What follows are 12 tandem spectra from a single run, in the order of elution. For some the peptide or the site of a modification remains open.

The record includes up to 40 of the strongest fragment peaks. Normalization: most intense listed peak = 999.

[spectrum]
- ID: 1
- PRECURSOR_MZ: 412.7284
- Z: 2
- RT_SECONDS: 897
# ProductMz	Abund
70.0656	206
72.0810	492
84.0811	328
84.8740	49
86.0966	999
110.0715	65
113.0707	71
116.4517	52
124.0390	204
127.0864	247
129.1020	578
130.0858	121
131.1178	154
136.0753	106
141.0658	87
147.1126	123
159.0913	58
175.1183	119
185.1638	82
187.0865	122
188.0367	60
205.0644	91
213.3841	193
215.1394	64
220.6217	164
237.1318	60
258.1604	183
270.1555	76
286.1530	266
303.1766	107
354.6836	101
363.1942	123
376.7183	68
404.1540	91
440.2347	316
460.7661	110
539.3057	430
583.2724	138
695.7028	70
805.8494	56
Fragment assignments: [(72.0810, "V immonium"), (110.0715, "H immonium"), (159.0913, "W immonium"), (175.1183, "y1"), (220.6217, "y4²⁺"), (258.1604, "a2"), (270.1555, "y5²⁺"), (286.1530, "b2"), (303.1766, "y3"), (354.6836, "y6-NH3²⁺"), (363.1942, "y6²⁺"), (440.2347, "y4"), (539.3057, "y5")]
Proposed peptide: VWVHGAR - fairly high, 85%; other - very low, 15%
Explained intensity: 36%
Order taken from the database: G5-A6

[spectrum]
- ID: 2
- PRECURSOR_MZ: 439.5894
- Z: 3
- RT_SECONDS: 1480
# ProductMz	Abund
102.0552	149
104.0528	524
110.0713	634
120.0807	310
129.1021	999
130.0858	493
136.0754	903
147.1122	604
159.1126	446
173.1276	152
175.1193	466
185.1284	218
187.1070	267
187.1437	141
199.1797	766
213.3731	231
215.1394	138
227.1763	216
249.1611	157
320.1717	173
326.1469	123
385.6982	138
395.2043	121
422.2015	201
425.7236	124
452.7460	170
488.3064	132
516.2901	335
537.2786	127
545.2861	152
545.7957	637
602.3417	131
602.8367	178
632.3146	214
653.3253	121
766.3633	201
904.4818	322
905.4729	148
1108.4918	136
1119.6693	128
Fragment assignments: [(102.0552, "E immonium"), (110.0713, "H immonium"), (129.1021, "y1-H2O"), (130.0858, "y1-NH3"), (136.0754, "Y immonium"), (147.1122, "y1"), (159.1126, "int(SV-CO)"), (187.1070, "int(SV)"), (199.1797, "a2"), (227.1763, "b2"), (452.7460, "y7²⁺"), (537.2786, "y9-NH3²⁺"), (545.7957, "y9²⁺"), (602.3417, "y10²⁺"), (904.4818, "y7")]
Proposed peptide: IISVSHEIYKK - medium, 70%; other - very low, 30%

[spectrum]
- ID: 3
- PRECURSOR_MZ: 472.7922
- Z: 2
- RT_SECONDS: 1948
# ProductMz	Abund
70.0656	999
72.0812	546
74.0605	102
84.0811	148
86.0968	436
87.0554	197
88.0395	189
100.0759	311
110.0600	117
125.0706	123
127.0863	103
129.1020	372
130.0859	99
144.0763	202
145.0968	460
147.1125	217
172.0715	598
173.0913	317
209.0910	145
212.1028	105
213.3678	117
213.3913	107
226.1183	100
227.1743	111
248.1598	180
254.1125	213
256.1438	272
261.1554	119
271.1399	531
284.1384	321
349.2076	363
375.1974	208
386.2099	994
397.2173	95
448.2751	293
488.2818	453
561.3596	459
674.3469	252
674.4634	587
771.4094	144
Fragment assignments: [(72.0812, "V immonium"), (74.0605, "T immonium"), (84.0811, "K-NH3 immonium"), (86.0968, "L/I immonium"), (87.0554, "a1"), (129.1020, "y1-H2O"), (130.0859, "y1-NH3"), (144.0763, "a2"), (147.1125, "y1"), (172.0715, "b2"), (248.1598, "y2"), (254.1125, "b3-NH3"), (271.1399, "b3"), (349.2076, "y3"), (448.2751, "y4"), (561.3596, "y5")]
Proposed peptide: NGVILVTTK - high, 98%
Explained intensity: 42%
Order taken from the database: N1-G2

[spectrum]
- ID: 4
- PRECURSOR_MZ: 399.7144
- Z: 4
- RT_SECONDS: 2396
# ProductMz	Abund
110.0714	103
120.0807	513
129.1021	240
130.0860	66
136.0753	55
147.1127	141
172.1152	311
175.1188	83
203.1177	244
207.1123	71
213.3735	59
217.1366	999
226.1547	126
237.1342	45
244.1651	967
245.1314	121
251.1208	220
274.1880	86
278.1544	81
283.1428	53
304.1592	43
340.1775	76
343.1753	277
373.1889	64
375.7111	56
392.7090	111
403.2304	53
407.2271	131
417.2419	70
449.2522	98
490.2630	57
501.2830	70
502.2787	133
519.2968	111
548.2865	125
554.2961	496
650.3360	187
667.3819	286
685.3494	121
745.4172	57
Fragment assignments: none
Proposed peptide: no peptide assigned

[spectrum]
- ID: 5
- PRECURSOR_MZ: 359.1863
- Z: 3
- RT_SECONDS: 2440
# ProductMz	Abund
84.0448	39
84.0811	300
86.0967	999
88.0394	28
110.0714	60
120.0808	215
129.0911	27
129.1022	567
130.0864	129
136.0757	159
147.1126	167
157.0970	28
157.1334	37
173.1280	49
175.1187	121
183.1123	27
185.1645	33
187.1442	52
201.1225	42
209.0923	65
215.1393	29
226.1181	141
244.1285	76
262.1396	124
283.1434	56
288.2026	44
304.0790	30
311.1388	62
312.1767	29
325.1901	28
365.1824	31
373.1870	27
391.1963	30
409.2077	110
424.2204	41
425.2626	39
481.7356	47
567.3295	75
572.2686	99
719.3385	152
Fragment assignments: [(84.0811, "K-NH3 immonium"), (86.0967, "L/I immonium"), (88.0394, "D immonium"), (120.0808, "F immonium"), (129.1022, "y1-H2O"), (130.0864, "y1-NH3"), (136.0757, "Y immonium"), (147.1126, "y1"), (201.1225, "a2"), (244.1285, "y2-H2O"), (262.1396, "y2"), (283.1434, "int(FY-CO)"), (311.1388, "int(FY)"), (391.1963, "y3-H2O"), (409.2077, "y3"), (424.2204, "y6²⁺"), (481.7356, "y7²⁺"), (572.2686, "y4"), (719.3385, "y5")]
Proposed peptide: LDKFYFDK - high, 99%
Explained intensity: 77%
Order taken from the database: none

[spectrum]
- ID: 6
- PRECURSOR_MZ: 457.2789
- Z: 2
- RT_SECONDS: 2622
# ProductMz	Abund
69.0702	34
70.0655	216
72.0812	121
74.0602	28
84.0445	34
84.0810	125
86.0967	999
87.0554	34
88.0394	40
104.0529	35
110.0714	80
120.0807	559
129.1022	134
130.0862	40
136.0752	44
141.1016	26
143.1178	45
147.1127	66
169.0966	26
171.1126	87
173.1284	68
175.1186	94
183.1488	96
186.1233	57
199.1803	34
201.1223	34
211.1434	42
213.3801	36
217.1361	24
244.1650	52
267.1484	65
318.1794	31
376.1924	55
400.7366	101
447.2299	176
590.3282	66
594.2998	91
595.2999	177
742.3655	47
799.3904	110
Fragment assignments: [(70.0655, "P immonium"), (84.0810, "K-NH3 immonium"), (86.0967, "L/I immonium"), (120.0807, "F immonium"), (129.1022, "y1-H2O"), (130.0862, "y1-NH3"), (143.1178, "int(LG-CO)"), (147.1127, "y1"), (171.1126, "int(LG)"), (183.1488, "a2"), (211.1434, "b2"), (244.1650, "y2"), (400.7366, "y8²⁺"), (590.3282, "y6")]
Proposed peptide: IPLGAAFPK - medium, 75%; other - very low, 25%

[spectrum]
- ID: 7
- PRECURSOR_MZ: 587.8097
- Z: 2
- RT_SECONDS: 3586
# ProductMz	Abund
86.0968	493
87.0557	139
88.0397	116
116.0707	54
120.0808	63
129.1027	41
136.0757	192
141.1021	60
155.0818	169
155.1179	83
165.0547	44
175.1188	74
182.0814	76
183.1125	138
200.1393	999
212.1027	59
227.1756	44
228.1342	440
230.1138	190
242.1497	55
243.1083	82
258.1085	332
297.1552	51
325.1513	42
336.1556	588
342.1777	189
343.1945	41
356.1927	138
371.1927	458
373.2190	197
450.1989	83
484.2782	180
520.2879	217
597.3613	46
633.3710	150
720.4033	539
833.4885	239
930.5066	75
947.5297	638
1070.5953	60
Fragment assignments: none
Proposed peptide: no peptide assigned
Seems to contain ions of: NINLSLFPTR (2+, m/z 587.83): y1 175.1188, b2 228.1342, b3 342.1777, y3 373.2190, y4 520.2879, y5 633.3710, y6 720.4033, y7 833.4885, y8 947.5297

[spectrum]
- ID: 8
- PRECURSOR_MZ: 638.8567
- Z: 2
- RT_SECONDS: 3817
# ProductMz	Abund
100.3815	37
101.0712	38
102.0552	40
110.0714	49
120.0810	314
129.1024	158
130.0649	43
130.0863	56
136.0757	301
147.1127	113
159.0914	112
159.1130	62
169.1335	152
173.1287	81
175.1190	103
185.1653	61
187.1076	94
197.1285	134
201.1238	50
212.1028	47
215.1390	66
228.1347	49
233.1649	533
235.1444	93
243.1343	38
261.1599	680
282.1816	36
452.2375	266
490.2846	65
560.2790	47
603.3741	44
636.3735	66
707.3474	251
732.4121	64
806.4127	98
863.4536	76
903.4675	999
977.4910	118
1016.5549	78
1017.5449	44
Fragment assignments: [(101.0712, "Q immonium"), (102.0552, "E immonium"), (120.0810, "F immonium"), (169.1335, "int(PV-CO)"), (175.1190, "y1"), (197.1285, "int(PV)"), (233.1649, "a2"), (261.1599, "b2"), (452.2375, "y7²⁺"), (560.2790, "y4"), (707.3474, "y5"), (806.4127, "y6"), (903.4675, "y7"), (1016.5549, "y8")]
Proposed peptide: LFIPVFQQER - high, 98%
Explained intensity: 65%
Order taken from the database: L1-F2, Q7-E9

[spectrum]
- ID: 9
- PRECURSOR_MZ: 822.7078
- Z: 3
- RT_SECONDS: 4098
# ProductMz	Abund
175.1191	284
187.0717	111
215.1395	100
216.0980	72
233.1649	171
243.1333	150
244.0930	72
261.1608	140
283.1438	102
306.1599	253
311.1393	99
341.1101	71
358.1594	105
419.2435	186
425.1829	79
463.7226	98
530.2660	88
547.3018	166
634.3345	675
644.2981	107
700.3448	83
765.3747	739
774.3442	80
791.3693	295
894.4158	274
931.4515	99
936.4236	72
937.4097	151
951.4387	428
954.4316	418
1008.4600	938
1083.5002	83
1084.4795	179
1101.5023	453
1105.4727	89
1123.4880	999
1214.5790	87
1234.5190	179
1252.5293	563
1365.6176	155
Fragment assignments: none
Proposed peptide: no confident match

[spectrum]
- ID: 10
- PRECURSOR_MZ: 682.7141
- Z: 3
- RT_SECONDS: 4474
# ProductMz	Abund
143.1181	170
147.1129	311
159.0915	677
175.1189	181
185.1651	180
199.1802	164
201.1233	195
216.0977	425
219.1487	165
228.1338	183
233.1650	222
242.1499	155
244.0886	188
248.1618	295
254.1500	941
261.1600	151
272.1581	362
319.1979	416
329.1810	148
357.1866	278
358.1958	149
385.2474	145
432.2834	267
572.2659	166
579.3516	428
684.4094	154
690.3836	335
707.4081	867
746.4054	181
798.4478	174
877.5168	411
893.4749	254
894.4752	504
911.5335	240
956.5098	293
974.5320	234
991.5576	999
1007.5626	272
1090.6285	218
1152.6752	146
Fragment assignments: none
Proposed peptide: no reliable match

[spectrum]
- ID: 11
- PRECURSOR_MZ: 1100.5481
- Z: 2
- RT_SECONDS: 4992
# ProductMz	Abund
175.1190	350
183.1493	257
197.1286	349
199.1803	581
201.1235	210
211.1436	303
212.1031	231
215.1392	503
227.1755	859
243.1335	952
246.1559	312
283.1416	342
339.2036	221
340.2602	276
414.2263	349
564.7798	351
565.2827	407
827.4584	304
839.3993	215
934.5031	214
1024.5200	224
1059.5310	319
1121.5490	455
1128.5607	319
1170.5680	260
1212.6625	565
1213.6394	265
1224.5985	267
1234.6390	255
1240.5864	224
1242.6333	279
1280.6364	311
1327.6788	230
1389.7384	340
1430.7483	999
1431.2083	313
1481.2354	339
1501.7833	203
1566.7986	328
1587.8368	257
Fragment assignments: none
Proposed peptide: unknown

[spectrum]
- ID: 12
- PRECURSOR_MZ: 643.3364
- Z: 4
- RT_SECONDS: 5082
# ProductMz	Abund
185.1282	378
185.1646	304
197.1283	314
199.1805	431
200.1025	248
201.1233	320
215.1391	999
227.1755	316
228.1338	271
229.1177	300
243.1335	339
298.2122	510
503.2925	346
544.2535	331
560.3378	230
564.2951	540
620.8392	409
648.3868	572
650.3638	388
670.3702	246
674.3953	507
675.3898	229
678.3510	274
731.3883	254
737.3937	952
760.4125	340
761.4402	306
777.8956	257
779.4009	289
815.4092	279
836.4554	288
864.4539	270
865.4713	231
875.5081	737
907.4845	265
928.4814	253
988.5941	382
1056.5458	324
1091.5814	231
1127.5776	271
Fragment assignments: none
Proposed peptide: no reliable match

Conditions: The sample was obtained from Maribacter sp. MAR_2009_72. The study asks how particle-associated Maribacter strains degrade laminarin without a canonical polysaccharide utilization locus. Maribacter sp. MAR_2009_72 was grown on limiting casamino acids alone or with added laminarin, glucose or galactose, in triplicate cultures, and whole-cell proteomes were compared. Cells pelleted, bead-beating lysis, short SDS-PAGE run, in-gel trypsin digestion, C18 desalting; EASY-nLC 1200 with self-packed C18 column, 85 min gradient, Q Exactive HF data-dependent top 15 acquisition, label-free quantification. The sample: strain: MAR_2009_72 (DSM 29384); material: cells; medium: HaHa_100V with 0.3 g/L casamino acids; treatment: galactose; dose: 2 g/L; time: harvest at OD600 0.25. The protein sample was treated with trypsin for digestion. The instrument was Q Exactive HF, and the fragmentation method was HCD.